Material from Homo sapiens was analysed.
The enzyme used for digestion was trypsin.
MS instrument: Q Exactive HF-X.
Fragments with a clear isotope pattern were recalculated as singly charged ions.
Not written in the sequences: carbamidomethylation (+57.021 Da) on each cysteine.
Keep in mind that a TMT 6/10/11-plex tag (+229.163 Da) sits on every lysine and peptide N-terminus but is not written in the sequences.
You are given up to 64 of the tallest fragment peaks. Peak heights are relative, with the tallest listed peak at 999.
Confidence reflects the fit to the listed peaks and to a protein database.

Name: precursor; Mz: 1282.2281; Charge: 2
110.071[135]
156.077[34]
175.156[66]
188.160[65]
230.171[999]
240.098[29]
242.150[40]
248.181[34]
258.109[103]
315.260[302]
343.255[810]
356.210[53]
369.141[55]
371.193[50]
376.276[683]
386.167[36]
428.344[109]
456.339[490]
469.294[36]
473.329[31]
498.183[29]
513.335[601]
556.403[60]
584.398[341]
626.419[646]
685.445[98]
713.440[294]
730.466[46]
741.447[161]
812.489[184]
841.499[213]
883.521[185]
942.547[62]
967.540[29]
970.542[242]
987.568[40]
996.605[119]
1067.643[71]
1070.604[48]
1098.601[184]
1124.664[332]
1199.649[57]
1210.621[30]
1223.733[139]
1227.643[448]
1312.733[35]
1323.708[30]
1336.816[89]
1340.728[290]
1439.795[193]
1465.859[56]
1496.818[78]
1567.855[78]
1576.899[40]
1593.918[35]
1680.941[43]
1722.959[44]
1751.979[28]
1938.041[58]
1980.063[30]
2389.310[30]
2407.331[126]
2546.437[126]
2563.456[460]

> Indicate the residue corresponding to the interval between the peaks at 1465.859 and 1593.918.
Gap: 128.059 | Match: glutamine (Q) | Residue mass: 128.059

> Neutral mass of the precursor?
2562.442 Da, i.e. (m/z − 1.00728) × 2.

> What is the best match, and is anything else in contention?
LIQEQEQELVGALAADLHK
Assignment confidence: firm

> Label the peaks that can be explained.
376.276 y1 | 513.335 y2 | 626.419 y3 | 741.447 y4 | 812.489 y5 | 883.521 y6 | 996.605 y7 | 1067.643 y8 | 1124.664 y9 | 1223.733 y10 | 1336.816 y11 | 1465.859 y12 | 1593.918 y13 | 1722.959 y14 | 1980.063 y16 | 343.255 b1 | 456.339 b2 | 584.398 b3 | 713.440 b4 | 841.499 b5 | 970.542 b6 | 1098.601 b7 | 1227.643 b8 | 1340.728 b9 | 1439.795 b10 | 1496.818 b11 | 1567.855 b12 | 1680.941 b13 | 1751.979 b14 | 1938.041 b16 | 1576.899 y13-17 | 1210.621 b8-17 | 1323.708 b9-17 | 315.260 a1 | 428.344 a2 | 556.403 a3 | 685.445 a4 | 942.547 a6 | 1070.604 a7 | 1199.649 a8 | 1312.733 a9 | 2563.456 precursor | 240.098 int(QE-18) | 242.150 int(IQ) | 258.109 int(QE) | 371.193 int(IQE) | 386.167 int(QEQ) | 110.071 imm H | 230.171 intact tag

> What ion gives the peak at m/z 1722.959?
m/z 1722.959: y14, the last 14 residues (EQELVGALAADLHK), charge 1+.